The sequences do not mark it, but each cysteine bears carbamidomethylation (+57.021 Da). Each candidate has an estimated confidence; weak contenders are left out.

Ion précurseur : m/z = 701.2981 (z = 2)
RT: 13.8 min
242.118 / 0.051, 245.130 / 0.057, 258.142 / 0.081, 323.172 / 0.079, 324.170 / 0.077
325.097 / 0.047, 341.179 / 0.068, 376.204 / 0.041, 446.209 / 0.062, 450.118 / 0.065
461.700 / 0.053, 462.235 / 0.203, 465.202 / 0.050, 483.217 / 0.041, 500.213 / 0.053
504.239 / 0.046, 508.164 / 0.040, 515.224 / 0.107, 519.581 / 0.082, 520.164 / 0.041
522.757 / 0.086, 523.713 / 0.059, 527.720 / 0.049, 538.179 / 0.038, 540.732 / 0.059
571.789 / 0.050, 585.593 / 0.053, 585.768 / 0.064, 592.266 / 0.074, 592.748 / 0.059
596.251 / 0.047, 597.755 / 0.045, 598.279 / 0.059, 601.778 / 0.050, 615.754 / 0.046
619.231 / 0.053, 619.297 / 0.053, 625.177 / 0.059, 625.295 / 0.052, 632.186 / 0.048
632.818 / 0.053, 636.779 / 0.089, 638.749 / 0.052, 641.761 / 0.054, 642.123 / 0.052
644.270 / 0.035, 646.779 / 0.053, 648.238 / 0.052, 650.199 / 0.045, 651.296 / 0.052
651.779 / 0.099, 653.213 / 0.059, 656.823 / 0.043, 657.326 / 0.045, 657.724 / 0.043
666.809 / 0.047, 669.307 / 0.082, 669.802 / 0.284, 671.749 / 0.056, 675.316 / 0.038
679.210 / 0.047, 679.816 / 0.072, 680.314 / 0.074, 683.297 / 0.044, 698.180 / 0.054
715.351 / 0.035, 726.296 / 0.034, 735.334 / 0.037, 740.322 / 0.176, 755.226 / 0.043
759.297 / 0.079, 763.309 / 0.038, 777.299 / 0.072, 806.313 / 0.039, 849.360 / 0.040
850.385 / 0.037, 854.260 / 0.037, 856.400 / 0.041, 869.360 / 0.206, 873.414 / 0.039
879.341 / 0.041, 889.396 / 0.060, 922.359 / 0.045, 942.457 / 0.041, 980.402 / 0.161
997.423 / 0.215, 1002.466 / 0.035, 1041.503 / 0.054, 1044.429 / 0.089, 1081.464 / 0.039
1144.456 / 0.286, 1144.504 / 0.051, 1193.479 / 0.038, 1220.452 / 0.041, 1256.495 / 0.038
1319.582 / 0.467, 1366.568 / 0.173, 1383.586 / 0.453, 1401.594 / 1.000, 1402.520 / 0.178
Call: EKM[Oxidation]QEDYWEK
Estimated confidence: firm, 99%
Could also be: nothing close
Modified residues: oxidation on M3
Molecular formula: C61H88N14O22S
Error: -7.3 ppm
Explained intensity: 35%
Backbone bonds with an ion: 7 of 9
Observed mass: 1400.582 Da
What each peak is:
parent: 1401.594
y8: 1144.456
y7: 997.423
y6: 869.360
y3: 462.235
y5: 740.322
y7-NH3: 980.402
b4-H2O: 515.224
y9 2+: 636.779
b2: 258.142
b6-H2O: 759.297
b6: 777.299
b3-CH4SO: 341.179
b5-CH4SO: 598.279
y4: 625.295
b7-H2O: 922.359
int(M[Oxidation]QED): 520.164
b5-H2O: 644.270

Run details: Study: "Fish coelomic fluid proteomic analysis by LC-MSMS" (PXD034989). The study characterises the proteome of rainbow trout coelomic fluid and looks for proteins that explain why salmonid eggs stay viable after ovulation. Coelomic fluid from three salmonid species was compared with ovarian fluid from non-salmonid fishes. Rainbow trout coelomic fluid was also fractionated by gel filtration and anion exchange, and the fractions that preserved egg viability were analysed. enzyme=trypsin. The spectra were recorded on timsTOF Pro.